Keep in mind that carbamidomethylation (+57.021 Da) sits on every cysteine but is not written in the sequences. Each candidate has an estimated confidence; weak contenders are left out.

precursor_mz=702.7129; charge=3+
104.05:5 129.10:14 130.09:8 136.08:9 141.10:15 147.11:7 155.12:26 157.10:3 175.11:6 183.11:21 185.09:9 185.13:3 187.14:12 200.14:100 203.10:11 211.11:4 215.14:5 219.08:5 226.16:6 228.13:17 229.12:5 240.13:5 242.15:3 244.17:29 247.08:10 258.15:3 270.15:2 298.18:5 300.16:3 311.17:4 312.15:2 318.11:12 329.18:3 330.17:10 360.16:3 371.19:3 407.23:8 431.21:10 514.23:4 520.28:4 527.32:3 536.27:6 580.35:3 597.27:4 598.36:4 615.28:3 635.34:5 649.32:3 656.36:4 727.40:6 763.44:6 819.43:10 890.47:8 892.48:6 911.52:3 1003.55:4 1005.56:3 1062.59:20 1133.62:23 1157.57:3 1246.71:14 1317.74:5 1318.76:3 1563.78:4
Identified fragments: y1+ +K = 147.11; y2+ +P = 244.17; y3+ +Y = 407.23; y4+ +E = 536.27; y5+ +V = 635.34; y6+ +K = 763.44; y7+ +E = 892.48; y8+ +L = 1005.56; y9+ +G = 1062.59; y10+ +A = 1133.62; y11+ +L = 1246.71; y12+ +A = 1317.74; b2+ +NI = 228.13; b3+ +T = 329.18; y1-H2O+ = 129.10; y1-NH3+ = 130.09; y2-H2O+ = 226.16; b2-NH3+ = 211.11; b3-H2O+ = 311.17; b3-NH3+ = 312.15; a2+ = 200.14; int(TT-CO) = 175.11; int(TT-H2O) = 185.09; int(AL) = 185.13; int(IT-CO) = 187.14; int(TT) = 203.10; int(IT) = 215.14; int(DM-CO) = 219.08; int(ID) = 229.12; int(EK-H2O) = 240.13; int(LAG) = 242.15; int(DM) = 247.08; int(EK) = 258.15; int(GLE) = 300.16; int(DMA) = 318.11; int(TID) = 330.17; int(IDM) = 360.16; int(AGLE) = 371.19; int(KVEY) = 520.28; M immonium = 104.05; Y immonium = 136.08
Assignment: NITTIDMALAGLEKVEYPK
Conf.: confident
Calculated mass: 2105.1078 Da; Precursor neutral mass: 2105.117 Da; Order taken from the database: N1-I2, T4-M7

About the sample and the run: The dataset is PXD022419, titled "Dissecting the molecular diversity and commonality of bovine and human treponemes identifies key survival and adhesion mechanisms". Conditions of this sample: material: cell pellet. Proteins were subjected to digestion with trypsin. For these measurements the instrument was Q Exactive.